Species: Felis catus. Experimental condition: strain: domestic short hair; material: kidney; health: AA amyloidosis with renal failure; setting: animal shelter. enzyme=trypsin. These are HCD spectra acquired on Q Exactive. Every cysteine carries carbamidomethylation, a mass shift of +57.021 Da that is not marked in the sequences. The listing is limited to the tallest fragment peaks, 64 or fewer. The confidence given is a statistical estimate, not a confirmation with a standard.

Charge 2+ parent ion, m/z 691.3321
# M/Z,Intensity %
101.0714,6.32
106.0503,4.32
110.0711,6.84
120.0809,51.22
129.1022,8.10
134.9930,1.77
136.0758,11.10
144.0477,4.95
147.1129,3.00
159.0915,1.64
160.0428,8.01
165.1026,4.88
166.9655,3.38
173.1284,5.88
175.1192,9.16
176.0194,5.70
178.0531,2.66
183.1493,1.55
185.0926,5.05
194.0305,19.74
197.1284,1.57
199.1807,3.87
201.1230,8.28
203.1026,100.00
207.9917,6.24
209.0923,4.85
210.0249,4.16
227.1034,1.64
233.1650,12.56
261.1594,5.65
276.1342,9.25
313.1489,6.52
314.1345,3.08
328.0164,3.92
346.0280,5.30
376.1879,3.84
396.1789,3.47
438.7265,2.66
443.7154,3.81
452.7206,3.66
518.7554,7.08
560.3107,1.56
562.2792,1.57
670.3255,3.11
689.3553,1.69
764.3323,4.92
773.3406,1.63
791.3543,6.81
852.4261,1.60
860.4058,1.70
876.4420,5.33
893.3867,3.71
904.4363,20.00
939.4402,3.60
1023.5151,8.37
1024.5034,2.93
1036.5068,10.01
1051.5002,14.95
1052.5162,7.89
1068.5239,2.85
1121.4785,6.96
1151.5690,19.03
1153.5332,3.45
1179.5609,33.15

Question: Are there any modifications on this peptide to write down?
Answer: No.

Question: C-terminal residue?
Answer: It is serine (S).

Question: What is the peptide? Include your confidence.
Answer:
1. FRCPETLFQPS (0.99)

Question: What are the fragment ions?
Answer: 106.0503 is y1, 203.1026 is y2, 791.3543 is b6, 396.1789 is b6^2, 904.4363 is b7, 452.7206 is b7^2, 1051.5002 is b8, 1179.5609 is b9, 185.0926 is y2-H2O, 313.1489 is y3-H2O, 314.1345 is y3-NH3, 773.3406 is b6-H2O, 443.7154 is b7-H2O^2, 876.4420 is a7, 1023.5151 is a8, 1151.5690 is a9, 209.0923 is internal-PE-H2O, 227.1034 is internal-PE, 233.1650 is internal-LF-CO, 261.1594 is internal-LF, 276.1342 is internal-FQ, 101.0714 is imm. Q, 120.0809 is imm. F

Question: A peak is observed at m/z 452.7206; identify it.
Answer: The peak at m/z 452.7206 is b7^2: the first 7 residues (FRCPETL), charge 2+.

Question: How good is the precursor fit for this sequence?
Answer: Since the calculated m/z is 691.3321, the error works out to 0.0 ppm.

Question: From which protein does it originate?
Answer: Actin alpha cardiac muscle 1 (ACTC1, A0ABI7ZQP5), residues 496 to 506; the same sequence is also encoded elsewhere (other genes: 2).